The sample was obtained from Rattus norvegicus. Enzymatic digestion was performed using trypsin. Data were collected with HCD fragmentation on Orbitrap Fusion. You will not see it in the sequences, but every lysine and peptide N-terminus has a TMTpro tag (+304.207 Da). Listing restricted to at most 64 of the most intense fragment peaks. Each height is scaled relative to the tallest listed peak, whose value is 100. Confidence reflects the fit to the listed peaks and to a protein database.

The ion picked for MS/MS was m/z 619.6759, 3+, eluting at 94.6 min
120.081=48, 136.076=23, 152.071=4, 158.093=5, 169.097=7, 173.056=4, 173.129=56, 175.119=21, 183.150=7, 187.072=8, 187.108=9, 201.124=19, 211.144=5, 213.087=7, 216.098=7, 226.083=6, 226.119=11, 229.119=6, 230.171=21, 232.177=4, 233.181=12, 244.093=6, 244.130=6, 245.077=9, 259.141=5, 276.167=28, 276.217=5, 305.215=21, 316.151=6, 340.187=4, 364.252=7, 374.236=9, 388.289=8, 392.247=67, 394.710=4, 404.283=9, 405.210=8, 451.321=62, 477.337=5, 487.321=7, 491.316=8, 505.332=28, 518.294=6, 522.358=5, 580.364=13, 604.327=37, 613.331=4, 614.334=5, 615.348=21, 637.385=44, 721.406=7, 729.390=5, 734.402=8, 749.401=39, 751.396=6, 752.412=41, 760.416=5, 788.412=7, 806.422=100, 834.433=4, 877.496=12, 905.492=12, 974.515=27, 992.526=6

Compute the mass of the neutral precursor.
The m/z less the proton mass (1.00728), all multiplied by 3, is 1856.006 Da.

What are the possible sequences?
1. SLDEGVSIDGEK	very high, 99%

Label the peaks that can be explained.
{"451.321": "y1", "580.364": "y2", "637.385": "y3", "752.412": "y4", "392.247": "b1", "505.332": "b2", "749.401": "b4", "806.422": "b5", "905.492": "b6", "992.526": "b7", "734.402": "y4-H2O", "487.321": "b2-H2O", "788.412": "b5-H2O", "974.515": "b7-H2O", "364.252": "a1", "477.337": "a2", "721.406": "a4", "877.496": "a6", "169.097": "int VS-H2O", "173.056": "int DG", "173.129": "int SI-CO", "187.072": "int EG", "187.108": "int VS", "201.124": "int SI", "226.119": "int GVS-H2O", "229.119": "int LD", "244.130": "int GVS", "245.077": "int DE", "316.151": "int SID", "305.215": "whole tag"}

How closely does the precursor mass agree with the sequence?
The calculated value is m/z 619.6747, and the resulting error is +1.9 ppm.